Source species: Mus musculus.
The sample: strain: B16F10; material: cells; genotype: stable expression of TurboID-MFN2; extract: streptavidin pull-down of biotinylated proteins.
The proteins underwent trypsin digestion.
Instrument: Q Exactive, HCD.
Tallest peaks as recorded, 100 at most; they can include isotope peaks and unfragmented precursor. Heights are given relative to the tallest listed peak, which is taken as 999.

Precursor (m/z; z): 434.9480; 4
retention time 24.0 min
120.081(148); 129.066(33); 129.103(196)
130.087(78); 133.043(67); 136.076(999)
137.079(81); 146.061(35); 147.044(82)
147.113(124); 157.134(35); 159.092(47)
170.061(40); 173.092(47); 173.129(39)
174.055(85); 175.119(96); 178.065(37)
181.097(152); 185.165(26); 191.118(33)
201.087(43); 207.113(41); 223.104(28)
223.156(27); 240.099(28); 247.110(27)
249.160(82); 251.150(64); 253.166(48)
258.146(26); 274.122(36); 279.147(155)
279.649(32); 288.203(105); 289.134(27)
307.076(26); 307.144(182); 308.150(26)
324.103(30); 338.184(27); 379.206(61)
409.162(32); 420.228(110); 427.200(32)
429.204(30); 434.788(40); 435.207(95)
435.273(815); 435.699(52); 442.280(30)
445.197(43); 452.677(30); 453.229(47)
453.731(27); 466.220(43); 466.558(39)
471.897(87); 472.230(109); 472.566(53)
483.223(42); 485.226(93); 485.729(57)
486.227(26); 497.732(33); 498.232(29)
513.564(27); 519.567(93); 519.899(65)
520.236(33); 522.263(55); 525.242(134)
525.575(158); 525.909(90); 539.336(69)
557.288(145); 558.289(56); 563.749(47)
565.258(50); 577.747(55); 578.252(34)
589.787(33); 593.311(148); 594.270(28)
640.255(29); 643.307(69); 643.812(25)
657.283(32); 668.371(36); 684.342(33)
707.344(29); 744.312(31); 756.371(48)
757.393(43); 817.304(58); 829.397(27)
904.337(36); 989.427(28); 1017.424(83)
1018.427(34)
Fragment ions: 147.113 (y1); 307.144 (y2); 420.228 (y3); 557.288 (y4); 279.147 (y4(2+)); 379.206 (y6(2+)); 565.258 (y9(2+)); 643.307 (y10(2+)); 429.204 (y10(3+)); 707.344 (y11(2+)); 471.897 (y11(3+)); 525.242 (y12(3+)); 324.103 (b2); 129.103 (y1-H2O); 130.087 (y1-NH3); 289.134 (y2-H2O); 338.184 (int. SLH); 445.197 (int. C(+57.02)QR); 133.043 (Imm-C(cam)); 136.076 (Imm-Y); 137.079 (Imm-Y+i); 279.649 (y4(2+)+i); 308.150 (y2+i); 472.230 (y11(3+)+i); 472.566 (y11(3+)+2i); 525.575 (y12(3+)+i); 525.909 (y12(3+)+2i); 558.289 (y4+i); 643.812 (y10(2+)+i)
Match: YC(+57.02)QRPC(+57.02)DSLHLC(+57.02)K
Chance of being right: 0.99
Chemical formula: C71H113N23O22S3; Theoretical neutral mass: 1735.7593 Da; Precursor error: +2.1 ppm; Matched intensity: 43%; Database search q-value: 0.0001; Protein's organism: Mus musculus; Order not fixed by the main ion series: P5-D7, S8-L9